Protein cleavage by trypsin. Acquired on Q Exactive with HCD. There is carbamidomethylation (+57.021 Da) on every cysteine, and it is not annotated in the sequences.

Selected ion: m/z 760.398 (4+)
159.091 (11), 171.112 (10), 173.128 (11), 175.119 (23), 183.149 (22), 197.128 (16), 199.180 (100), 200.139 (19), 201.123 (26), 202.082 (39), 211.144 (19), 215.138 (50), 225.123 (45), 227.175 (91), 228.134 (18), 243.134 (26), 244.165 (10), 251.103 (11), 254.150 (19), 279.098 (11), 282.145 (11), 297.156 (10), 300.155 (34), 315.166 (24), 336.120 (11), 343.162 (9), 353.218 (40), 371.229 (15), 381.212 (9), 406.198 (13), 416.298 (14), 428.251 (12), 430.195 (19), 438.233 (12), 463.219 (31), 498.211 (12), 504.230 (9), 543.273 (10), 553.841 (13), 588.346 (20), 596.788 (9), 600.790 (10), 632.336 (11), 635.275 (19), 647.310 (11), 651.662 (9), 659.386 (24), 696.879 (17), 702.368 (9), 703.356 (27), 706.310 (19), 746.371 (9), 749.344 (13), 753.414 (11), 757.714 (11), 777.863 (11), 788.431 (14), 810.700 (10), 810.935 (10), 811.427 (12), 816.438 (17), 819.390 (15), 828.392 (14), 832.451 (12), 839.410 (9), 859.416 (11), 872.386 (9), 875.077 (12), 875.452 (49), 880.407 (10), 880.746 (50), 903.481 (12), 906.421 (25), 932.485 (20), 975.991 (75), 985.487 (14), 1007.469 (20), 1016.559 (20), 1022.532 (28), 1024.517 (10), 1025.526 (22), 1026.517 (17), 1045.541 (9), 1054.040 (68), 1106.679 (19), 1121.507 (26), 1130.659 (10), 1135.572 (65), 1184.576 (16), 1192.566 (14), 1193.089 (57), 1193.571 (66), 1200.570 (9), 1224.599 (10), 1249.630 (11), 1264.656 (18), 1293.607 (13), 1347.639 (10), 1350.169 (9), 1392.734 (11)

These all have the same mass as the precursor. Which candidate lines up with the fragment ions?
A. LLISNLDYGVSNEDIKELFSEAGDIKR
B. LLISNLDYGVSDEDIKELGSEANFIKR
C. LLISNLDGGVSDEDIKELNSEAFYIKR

A
Matched b and y ions stand at 22 for A, 12 for B and 8 for C.

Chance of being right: 0.99
Peak identities: y1+ 175.12, a2+ 199.18, y3-NH3++ 200.14, b2+ 227.18, ISN-H2O internal 297.16, ISN internal 315.17, DYG internal 336.12, NLD internal 343.16, IKE-H2O internal 353.22, IKE internal 371.23, y3+ 416.30, LISN internal 428.25, SNLD internal 430.20, y8++ 438.23, y5+ 588.35, y6+ 659.39, y12++ 696.88, y13++ 753.41, y7+ 788.43, y14++ 810.94, y8+ 875.45, y16++ 932.49, y17++ 975.99, y9+ 1022.53, y18++ 1025.53, y19-NH3++ 1045.54, y19++ 1054.04, y20++ 1135.57, y21-NH3++ 1184.58, y21++ 1193.09, y22++ 1249.63, y11+ 1264.66, y24++ 1350.17, y12+ 1392.73
Likely co-fragmented peptide: ELGVPIVM[Oxidation]HDYLTGGFTANTSLAHYCR, 4+, precursor 760.37. Ions: b2+ 243.13, b3+ 300.16, y3+ 498.21, y4+ 635.28, y5+ 706.31, y6+ 819.39, y7+ 906.42, y8+ 1007.47, y11+ 1293.61